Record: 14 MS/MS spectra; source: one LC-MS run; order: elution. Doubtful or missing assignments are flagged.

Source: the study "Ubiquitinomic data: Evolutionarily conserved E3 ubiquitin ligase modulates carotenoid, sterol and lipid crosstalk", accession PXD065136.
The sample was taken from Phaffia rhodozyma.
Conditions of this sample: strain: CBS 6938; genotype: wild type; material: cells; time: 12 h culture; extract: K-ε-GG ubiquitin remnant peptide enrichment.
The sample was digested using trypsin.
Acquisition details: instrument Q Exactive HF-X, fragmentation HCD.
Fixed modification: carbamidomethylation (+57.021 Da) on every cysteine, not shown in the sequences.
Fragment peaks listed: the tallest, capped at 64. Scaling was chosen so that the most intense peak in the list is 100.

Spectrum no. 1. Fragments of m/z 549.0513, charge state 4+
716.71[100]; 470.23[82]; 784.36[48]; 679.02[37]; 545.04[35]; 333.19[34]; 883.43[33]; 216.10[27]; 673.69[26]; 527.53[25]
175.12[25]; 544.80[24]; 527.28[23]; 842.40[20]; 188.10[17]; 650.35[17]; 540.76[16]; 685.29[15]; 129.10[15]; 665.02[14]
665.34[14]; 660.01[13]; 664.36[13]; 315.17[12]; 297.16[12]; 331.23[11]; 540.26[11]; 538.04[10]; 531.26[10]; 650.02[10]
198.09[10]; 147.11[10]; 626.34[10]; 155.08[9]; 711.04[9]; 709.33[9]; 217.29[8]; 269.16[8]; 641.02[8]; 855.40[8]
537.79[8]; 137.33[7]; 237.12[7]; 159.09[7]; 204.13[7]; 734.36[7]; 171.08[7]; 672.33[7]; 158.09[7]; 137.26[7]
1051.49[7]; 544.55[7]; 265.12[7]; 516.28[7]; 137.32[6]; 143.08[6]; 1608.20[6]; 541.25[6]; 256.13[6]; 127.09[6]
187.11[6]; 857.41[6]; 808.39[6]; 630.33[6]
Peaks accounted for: no assignments
Best hit: no peptide assigned

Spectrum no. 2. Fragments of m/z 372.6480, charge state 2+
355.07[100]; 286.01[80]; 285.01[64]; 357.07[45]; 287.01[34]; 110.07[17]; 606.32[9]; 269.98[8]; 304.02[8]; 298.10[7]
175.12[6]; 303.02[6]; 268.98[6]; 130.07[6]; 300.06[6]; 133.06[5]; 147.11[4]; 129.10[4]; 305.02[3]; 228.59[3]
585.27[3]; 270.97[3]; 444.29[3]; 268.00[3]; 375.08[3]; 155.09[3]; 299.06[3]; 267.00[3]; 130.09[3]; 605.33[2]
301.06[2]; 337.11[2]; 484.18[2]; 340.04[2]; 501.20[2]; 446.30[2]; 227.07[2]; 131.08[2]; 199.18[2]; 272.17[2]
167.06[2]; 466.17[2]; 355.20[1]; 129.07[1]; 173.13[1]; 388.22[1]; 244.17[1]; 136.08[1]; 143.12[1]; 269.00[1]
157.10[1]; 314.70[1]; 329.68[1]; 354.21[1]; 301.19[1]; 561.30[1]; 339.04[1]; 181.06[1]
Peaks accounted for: no assignments
Best hit: no peptide assigned

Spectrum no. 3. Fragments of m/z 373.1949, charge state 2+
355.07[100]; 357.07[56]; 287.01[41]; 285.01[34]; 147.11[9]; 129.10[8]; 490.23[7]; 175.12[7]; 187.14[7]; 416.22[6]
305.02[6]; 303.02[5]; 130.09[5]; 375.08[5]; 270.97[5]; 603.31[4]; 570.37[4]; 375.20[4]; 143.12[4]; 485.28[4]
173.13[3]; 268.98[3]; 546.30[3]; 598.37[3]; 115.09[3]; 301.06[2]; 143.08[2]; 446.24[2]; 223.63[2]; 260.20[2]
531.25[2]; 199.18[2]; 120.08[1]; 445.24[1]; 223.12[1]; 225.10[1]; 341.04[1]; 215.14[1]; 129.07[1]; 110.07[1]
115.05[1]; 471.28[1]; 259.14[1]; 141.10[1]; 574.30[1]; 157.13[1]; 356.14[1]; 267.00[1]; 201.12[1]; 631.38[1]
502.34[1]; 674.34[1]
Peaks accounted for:
  175.12 y1 +R
  375.20 y3 +AE
  490.23 y4 +D
  603.31 y5 +I
  674.34 y6 +A
  143.08 b2 +AA
  115.09 a2
Best hit: AAIDAER
Est. probability: 80%

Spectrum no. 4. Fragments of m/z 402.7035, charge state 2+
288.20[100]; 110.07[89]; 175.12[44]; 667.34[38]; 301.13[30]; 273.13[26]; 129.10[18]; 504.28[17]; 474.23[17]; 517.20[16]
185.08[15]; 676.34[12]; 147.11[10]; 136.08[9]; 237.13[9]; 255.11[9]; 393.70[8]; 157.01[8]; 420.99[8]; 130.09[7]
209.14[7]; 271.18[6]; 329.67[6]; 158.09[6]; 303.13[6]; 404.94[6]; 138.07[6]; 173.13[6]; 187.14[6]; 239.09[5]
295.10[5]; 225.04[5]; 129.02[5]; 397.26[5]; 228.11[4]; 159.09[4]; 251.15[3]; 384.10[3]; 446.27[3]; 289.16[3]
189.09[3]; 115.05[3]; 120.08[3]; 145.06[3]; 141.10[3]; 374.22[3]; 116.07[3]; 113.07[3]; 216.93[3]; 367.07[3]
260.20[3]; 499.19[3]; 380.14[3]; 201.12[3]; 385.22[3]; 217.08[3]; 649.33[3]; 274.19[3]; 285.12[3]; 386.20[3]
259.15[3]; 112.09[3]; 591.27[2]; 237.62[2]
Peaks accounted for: no assignments
Best hit: none found

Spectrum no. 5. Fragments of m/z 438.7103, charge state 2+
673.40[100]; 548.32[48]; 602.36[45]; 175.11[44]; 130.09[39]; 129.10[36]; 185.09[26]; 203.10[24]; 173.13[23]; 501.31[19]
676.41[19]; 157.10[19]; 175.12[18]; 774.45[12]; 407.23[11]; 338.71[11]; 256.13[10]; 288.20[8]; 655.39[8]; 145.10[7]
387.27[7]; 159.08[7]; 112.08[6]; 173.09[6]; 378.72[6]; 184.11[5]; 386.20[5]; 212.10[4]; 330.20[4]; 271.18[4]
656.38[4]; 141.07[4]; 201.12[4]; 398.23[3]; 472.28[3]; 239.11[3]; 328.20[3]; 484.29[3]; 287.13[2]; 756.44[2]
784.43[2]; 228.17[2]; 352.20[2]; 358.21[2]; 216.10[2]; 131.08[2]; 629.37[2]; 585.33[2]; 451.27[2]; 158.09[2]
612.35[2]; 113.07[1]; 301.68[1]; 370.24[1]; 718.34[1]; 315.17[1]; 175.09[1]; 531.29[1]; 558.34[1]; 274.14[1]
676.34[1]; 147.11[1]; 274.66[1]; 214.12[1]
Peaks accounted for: no assignments
Best hit: no reliable match

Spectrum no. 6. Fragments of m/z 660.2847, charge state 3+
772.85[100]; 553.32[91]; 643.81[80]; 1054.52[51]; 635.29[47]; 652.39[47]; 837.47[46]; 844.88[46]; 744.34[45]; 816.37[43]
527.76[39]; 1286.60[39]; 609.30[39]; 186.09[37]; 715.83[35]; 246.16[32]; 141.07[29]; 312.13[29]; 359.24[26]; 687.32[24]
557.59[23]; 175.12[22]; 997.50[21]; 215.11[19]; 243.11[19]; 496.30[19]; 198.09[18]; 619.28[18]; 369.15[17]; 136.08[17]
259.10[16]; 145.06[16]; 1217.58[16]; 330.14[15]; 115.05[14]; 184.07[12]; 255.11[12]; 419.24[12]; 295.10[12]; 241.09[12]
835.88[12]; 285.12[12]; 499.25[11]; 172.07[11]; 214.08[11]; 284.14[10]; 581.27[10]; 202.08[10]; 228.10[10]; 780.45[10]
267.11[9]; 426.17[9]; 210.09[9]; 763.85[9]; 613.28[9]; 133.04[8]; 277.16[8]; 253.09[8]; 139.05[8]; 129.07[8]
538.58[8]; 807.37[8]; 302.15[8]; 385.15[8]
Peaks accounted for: no assignments
Best hit: none found

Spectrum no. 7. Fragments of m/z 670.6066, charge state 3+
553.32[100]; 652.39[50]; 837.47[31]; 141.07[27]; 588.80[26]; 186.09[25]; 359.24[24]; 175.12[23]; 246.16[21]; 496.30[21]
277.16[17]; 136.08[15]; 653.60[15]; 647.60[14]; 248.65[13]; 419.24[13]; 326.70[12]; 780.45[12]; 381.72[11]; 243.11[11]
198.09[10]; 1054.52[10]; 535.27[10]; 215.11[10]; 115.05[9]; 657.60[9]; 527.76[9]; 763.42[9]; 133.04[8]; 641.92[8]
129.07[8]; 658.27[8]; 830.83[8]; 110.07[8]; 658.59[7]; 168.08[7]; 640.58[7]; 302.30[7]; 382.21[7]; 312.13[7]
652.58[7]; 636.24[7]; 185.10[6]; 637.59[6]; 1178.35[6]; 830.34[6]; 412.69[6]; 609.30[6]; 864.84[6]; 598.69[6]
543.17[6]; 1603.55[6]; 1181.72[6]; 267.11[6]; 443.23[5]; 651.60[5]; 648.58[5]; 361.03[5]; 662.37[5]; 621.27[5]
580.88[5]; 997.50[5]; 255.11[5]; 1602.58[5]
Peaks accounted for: no assignments
Best hit: no reliable match

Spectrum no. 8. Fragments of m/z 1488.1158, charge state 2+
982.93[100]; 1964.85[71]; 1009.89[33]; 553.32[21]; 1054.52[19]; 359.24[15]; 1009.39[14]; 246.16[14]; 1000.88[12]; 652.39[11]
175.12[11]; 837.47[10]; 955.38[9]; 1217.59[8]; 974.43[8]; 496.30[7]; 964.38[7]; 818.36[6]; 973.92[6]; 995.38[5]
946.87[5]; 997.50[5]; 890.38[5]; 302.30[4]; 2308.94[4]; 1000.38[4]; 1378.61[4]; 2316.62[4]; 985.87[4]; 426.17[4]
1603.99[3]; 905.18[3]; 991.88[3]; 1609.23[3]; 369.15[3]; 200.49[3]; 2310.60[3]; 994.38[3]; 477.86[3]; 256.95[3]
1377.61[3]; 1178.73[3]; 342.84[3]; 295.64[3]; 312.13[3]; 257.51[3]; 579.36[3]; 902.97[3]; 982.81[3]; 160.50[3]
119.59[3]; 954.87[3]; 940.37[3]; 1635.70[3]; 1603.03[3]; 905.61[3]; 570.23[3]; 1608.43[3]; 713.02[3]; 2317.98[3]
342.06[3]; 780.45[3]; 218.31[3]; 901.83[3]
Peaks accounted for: no assignments
Best hit: unidentified

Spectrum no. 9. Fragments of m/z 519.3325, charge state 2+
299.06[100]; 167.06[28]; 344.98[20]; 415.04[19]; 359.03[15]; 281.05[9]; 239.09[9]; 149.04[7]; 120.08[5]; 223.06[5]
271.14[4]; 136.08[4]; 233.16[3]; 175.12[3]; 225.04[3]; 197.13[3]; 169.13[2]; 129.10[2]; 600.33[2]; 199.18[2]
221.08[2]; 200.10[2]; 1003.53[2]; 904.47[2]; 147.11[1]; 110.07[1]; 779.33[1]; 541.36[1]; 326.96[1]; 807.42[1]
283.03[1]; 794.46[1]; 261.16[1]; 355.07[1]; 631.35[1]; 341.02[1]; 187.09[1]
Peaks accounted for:
  175.12 y1 +R
  541.36 y4 +PLR
  794.46 y7-17
  199.18 a2
Best hit: LINGVPLRR
Est. probability: 50%

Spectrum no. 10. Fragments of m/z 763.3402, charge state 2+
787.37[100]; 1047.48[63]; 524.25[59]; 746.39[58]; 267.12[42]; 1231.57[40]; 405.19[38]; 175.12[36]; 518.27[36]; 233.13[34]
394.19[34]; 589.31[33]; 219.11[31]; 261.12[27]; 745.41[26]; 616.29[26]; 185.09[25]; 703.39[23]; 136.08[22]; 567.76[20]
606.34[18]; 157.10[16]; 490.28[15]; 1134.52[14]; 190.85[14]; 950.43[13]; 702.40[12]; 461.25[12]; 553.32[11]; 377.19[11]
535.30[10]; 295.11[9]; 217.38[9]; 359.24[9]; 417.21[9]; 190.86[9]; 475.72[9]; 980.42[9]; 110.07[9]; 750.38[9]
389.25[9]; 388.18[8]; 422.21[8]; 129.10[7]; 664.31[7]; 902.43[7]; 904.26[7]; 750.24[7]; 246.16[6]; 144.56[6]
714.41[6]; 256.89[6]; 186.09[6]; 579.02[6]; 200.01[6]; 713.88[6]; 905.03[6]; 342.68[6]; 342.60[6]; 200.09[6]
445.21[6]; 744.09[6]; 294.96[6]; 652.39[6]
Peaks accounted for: no assignments
Best hit: unidentified

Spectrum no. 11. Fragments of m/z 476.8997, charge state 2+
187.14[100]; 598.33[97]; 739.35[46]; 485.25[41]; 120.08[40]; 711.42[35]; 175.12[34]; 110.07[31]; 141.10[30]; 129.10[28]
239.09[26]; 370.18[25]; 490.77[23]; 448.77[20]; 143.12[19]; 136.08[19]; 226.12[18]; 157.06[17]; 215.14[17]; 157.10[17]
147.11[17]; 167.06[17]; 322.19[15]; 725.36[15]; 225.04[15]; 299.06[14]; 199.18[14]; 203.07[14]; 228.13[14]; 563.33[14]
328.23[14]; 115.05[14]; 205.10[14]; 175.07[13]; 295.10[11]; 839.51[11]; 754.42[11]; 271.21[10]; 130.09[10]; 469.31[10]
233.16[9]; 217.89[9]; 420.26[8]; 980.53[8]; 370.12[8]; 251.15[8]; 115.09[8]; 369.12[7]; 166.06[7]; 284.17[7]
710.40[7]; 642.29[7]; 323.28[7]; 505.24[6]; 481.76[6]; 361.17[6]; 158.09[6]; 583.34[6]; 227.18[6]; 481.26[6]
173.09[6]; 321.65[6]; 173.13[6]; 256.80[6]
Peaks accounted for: no assignments
Best hit: unidentified

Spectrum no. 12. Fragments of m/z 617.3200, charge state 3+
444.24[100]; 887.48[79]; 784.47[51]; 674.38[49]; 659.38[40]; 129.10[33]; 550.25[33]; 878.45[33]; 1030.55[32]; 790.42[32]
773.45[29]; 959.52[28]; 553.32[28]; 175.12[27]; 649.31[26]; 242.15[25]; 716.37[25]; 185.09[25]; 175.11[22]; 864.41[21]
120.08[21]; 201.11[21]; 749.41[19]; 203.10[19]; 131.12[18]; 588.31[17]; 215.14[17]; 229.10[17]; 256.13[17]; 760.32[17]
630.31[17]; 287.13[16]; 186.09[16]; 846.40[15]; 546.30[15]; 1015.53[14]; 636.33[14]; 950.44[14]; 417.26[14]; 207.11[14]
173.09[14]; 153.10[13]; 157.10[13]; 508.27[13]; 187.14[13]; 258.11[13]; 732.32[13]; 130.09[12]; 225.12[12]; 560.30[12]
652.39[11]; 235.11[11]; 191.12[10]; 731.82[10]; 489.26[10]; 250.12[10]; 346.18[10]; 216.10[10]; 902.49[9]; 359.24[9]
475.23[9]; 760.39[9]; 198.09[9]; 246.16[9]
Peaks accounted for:
  175.12 y1 +R
  417.26 y2 +K(+114.04)
  546.30 y3 +E
  659.38 y4 +L
  790.42 y5 +M
  887.48 y6 +P
  444.24 y6^2+
  588.31 y14^3+
  235.11 b2 +SF
  864.41 b8
  846.40 b8-18
  207.11 a2
  120.08 imm F
Best hit: SFVKGEESVPMLEK(+114.04)R
Est. probability: 98%
Formula: C80H132N22O26S
Probably co-isolated: TTAGEVGEVLTR [z=2] - b2 203.10, y6 674.38, y7 773.45, y8 902.49, y9 959.52, y10 1030.55

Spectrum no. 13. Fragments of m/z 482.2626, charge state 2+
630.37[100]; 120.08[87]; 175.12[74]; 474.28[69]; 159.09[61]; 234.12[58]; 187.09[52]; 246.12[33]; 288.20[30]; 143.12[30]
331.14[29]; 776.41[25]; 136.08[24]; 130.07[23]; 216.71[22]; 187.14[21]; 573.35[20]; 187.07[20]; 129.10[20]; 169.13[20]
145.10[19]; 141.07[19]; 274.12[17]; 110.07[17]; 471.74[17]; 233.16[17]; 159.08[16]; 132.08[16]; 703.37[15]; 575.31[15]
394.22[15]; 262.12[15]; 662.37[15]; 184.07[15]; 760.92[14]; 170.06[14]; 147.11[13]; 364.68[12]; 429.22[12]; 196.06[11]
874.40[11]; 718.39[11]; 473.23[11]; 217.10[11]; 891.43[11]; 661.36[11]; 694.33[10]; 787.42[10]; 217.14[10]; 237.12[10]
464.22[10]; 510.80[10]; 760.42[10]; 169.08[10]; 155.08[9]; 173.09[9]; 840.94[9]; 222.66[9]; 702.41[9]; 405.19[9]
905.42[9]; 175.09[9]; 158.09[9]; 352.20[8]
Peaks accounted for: no assignments
Best hit: unassigned

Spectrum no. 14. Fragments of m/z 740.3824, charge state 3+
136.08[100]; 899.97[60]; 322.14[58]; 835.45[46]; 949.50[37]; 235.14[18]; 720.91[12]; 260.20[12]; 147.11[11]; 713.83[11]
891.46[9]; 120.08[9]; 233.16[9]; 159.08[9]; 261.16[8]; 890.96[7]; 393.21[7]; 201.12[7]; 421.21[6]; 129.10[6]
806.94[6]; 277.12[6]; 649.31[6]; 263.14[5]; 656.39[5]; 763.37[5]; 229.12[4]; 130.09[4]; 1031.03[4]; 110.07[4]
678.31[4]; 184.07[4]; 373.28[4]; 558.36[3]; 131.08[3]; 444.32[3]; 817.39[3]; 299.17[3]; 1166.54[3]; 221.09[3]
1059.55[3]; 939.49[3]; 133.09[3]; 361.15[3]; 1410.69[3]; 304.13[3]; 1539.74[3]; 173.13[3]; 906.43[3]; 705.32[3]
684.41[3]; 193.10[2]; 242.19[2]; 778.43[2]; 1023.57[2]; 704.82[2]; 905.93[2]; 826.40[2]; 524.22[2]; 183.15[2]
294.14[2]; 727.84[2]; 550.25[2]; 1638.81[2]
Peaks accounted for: no assignments
Best hit: unidentified